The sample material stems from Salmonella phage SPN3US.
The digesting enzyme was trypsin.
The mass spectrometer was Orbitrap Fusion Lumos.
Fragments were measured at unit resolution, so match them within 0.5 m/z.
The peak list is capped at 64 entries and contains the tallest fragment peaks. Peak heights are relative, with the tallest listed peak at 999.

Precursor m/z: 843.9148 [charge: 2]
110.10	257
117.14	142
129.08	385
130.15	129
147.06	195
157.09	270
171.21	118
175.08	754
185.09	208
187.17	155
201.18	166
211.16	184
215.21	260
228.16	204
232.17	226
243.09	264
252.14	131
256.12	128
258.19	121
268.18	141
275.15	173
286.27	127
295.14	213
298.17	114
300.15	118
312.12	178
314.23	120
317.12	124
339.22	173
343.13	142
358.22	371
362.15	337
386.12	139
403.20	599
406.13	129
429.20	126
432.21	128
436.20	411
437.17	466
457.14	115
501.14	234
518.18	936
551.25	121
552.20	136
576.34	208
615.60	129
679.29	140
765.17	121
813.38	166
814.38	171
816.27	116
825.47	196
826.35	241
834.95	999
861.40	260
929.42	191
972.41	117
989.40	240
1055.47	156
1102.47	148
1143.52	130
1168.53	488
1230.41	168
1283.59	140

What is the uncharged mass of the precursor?
The value is 1685.815 Da, the product of (m/z − 1.00728) and 2.

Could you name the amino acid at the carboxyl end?
That is lysine (K).

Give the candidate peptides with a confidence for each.
LEDVTAELHQMC[Carbamidomethyl]LK
Confidence: very high, 99%

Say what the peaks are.
imm. H 110.10
y1-H2O 129.08
y1 147.06
a2 215.21
b2 243.09
b3 358.22
y3-NH3 403.20
a4 429.20
b4 457.14
y4 551.25
y5 679.29
y6 816.27
precursor-H2O++ 834.95
y7 929.42
y10 1230.41